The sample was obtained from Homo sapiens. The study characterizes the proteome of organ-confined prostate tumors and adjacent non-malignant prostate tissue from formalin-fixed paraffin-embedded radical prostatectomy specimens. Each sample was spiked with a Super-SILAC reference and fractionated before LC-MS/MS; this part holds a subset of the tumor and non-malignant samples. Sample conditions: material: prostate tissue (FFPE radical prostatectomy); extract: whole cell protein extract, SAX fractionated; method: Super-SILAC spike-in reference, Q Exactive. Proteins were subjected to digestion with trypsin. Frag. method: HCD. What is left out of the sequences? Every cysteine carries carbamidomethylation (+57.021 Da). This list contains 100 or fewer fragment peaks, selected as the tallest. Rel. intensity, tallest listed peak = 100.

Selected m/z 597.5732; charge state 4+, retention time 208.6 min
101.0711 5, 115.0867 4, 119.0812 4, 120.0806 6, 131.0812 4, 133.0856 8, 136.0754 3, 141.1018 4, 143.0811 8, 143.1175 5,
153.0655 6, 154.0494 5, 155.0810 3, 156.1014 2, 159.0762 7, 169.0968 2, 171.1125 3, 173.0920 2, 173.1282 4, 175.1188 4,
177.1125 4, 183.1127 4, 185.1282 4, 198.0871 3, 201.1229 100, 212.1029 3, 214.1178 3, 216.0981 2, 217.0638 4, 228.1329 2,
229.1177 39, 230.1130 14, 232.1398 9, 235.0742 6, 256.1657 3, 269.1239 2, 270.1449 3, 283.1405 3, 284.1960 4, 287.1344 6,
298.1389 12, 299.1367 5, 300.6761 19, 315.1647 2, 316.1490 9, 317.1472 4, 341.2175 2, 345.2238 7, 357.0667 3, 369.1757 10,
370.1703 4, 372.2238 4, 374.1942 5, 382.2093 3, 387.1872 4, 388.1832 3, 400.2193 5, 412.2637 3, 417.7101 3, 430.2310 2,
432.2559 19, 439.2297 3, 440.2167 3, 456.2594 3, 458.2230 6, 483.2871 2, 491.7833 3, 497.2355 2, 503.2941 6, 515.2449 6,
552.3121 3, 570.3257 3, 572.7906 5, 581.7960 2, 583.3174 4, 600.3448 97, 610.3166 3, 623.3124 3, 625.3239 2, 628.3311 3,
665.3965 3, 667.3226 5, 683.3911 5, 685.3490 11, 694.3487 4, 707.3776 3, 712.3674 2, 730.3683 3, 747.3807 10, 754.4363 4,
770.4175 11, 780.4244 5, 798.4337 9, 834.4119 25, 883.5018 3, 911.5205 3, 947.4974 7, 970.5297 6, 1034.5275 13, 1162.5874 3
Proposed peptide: DLSAAGIGLLAAATQSLSM[+15.9949]PASLGR
Estimated confidence: 99%
Molecular formula: C101H175N29O35S | Monoisotopic mass: 2386.2526 Da | Taxon: Homo sapiens
Peak identities:
  201.1229 a2
  600.3448 y6
  229.1177 b2
  834.4119 y8
  432.2559 y4
  300.6761 y6^2
  230.1130 internal TQ
  1034.5275 y10
  298.1389 b3-H2O
  770.4175 y8-CH4SO
  685.3490 b8
  369.1757 b4-H2O
  747.3807 y7
  232.1398 y2
  798.4337 b9
  316.1490 b3
  143.0811 internal AA
  159.0762 internal SA
  345.2238 y3
  947.4974 y9
  503.2941 y5
  235.0742 internal SM[+15.9949]
  287.1344 internal SAAG
  458.2230 b5
  970.5297 y10-CH4SO
  515.2449 b6
  143.1175 internal GI-CO
  374.1942 y7^2
  572.7906 y11-H2O^2
  101.0711 Q immonium
  780.4244 b9-H2O
  299.1367 internal TQS-H2O
  317.1472 internal TQS
  141.1018 internal PA-CO
  387.1872 b4
  175.1188 y1
  583.3174 y6-NH3
  284.1960 internal IGL
  694.3487 y14-H2O^2
  217.0638 internal SM[+15.9949]-H2O
  115.0867 internal AA-CO
  131.0812 internal SA-CO
  185.1282 internal LA
  628.3311 b7
  623.3124 y12-H2O^2
  214.1178 internal AAA
  212.1029 internal TQ-H2O
  171.1125 internal GI
  883.5018 y9-CH4SO
  1162.5874 y11
  417.7101 y8^2
  911.5205 b10
  388.1832 internal ATQS
  256.1657 internal LAA
  610.3166 b7-H2O
  198.0871 internal QS-H2O
  440.2167 b5-H2O
  155.0810 internal AT-H2O
  173.0920 internal AT
  497.2355 b6-H2O
  169.0968 internal PA
  216.0981 internal QS
  315.1647 internal AAAT
  341.2175 internal GIGL
  430.2310 a5
  228.1329 internal GIG
  581.7960 y11^2